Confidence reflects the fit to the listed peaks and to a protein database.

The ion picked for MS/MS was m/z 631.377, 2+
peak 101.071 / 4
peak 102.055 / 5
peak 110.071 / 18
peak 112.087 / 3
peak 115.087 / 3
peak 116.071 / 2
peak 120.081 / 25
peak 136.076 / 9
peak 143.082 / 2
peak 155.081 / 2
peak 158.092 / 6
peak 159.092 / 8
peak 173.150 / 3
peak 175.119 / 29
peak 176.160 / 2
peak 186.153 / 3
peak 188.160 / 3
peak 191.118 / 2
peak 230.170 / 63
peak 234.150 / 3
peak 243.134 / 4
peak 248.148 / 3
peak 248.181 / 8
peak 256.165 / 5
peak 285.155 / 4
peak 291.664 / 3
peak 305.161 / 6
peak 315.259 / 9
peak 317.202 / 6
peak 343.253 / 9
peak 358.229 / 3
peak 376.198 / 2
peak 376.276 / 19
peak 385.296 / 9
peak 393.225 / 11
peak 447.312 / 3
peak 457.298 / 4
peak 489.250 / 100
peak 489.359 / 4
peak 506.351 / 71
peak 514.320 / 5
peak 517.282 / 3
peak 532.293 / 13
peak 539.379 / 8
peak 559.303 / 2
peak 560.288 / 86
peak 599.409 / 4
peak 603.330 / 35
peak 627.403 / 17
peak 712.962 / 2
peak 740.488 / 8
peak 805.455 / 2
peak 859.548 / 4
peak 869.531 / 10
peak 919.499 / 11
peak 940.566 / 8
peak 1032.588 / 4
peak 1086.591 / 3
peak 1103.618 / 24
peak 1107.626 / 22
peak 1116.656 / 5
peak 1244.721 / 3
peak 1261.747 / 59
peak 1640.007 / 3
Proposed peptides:
- (tmt)-INGIIEAFR - secure
Molecular formula: C55[13C]4H97N14[15N]O15
Backbone bonds with an ion: 8 of 8
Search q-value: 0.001
Protein match: Cornulin (CRNN, Q9UBG3)
Location: 8-16
Precursor neutral mass: 1260.739 Da
Specificity: one end was not made by the enzyme
Order taken from the database: none
Matched peaks: y1 +R = 175.119, y3 +AF = 393.225, y7 = 805.455, y8 +N = 919.499, b1 +(tmt)-I = 343.253, b2 +N = 457.298, b3 +G = 514.320, b4 +I = 627.403, b5 +I = 740.488, b6 +E = 869.531, b7 +A = 940.566, y1-NH3 = 158.092, y2-NH3 = 305.161, y3-NH3 = 376.198, a1 = 315.259, a4 = 599.409, parent = 1261.747, Imm-E = 102.055, Imm-R-NH3 = 112.087, Imm-F = 120.081, whole tag = 230.170

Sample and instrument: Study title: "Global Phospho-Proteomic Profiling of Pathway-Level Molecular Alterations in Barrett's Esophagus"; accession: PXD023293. The sample was taken from Homo sapiens. Experimental condition: material: esophageal biopsy; multiplexed: Barrett's esophagus, paired adjacent normal and non-Barrett's control biopsies. Digest: trypsin. Note that the instrument was Q Exactive HF-X. The peak lists were processed by MaxQuant, which moves fragments of known charge to their 1+ m/z.